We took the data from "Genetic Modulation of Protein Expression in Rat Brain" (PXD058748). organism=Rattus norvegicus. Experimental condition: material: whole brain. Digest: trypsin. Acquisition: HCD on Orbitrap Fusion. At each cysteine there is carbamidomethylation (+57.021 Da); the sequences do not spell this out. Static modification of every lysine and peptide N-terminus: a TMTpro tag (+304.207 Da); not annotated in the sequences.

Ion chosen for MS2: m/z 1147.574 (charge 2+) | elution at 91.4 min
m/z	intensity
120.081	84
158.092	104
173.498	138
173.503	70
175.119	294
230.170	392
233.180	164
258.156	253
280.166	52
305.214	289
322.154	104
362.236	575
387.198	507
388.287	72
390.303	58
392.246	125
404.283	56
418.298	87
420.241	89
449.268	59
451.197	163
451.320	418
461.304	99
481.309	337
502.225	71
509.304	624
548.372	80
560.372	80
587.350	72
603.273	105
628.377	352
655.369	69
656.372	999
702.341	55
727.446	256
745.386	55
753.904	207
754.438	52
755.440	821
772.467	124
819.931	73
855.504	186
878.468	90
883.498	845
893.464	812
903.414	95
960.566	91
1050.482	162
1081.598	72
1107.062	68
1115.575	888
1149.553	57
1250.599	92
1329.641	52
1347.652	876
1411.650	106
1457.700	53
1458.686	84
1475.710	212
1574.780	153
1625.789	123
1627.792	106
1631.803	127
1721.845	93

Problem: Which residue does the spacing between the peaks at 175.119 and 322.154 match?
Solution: The spacing of 147.035 matches methionine (M) with oxidation, whose residue mass is 147.035.

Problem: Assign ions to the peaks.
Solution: 120.081 Imm-F, 158.092 y1-NH3, 175.119 y1, 258.156 y2-CH4SO, 305.214 whole tag, 322.154 y2, 362.236 b1, 387.198 y3-CH4SO, 451.197 y3, 481.309 a2, 502.225 y4-CH4SO, 509.304 b2, 603.273 y5-CH4SO, 628.377 a3, 656.372 b3, 702.341 y6-CH4SO, 727.446 a4, 755.440 b4, 855.504 a5, 883.498 b5, 903.414 y8-CH4SO, 1050.482 y9-CH4SO, 1081.598 b7, 1115.575 p-CH4SO++, 1149.553 y10-CH4SO, 1250.599 y11-CH4SO, 1347.652 y12-CH4SO, 1411.650 y12, 1475.710 y13-CH4SO, 1574.780 y14-CH4SO, 1721.845 y15-CH4SO

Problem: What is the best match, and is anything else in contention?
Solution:
- GFFVQPTVFSNVTDEM[Oxidation]R (prob. 99%)